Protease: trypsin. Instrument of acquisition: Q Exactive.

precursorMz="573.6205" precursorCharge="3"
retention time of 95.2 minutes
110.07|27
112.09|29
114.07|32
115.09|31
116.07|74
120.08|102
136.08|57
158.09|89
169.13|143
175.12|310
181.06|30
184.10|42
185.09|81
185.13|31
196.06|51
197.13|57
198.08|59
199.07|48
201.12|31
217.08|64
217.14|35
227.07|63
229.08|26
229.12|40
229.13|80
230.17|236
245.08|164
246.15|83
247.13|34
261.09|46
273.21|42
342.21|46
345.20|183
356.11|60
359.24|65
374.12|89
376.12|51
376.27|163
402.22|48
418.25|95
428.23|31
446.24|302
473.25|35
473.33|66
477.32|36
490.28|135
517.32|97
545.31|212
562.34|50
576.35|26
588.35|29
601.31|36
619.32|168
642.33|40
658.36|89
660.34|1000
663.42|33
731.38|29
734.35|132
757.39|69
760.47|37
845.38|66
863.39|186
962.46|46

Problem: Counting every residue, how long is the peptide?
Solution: Residues: 13.

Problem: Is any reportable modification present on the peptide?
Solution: Yes, the peptide has a TMT 6/10/11-plex tag on the N-terminus and deamidation on Q7.

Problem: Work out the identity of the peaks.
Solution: b4 at 660.34; y1 at 175.12; b2 at 446.24; whole tag at 230.17; b3 at 545.31; y7 at 863.39; b1 at 345.20; y5 at 619.32; int Q[Deamidated]D at 245.08; int PV-CO at 169.13; y4 at 490.28; y6 at 734.35; a3 at 517.32; a2 at 418.25; int Q[Deamidated]DE at 374.12; y1-NH3 at 158.09; y2 at 246.15; y2-NH3 at 229.13; b5 at 757.39; y7-H2O at 845.38; y3 at 359.24; int Q[Deamidated]D-CO at 217.08; int Q[Deamidated]DE-H2O at 356.11; int PV at 197.13; int DEM at 376.12; int EM at 261.09; y8 at 962.46; y3-NH3 at 342.21; b4-H2O at 642.33; int VQ[Deamidated] at 229.12; y5-H2O at 601.31; y4-NH3 at 473.25; int TV at 201.12; int LA at 185.13; b2-H2O at 428.23; imm R-NH3 at 112.09

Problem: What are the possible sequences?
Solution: [TMT6plex]-DTVDPVQ[Deamidated]DEMLAR, 99%

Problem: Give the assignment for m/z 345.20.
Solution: The peak at m/z 345.20 comes from b1, that is, the first residue (D), charge 1+.

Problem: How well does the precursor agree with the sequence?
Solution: Theoretical m/z = 573.6205, thus error = +0.1 ppm.

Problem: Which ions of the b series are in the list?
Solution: b1, b2, b3, b4 and b5.

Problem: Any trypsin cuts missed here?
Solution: There are none.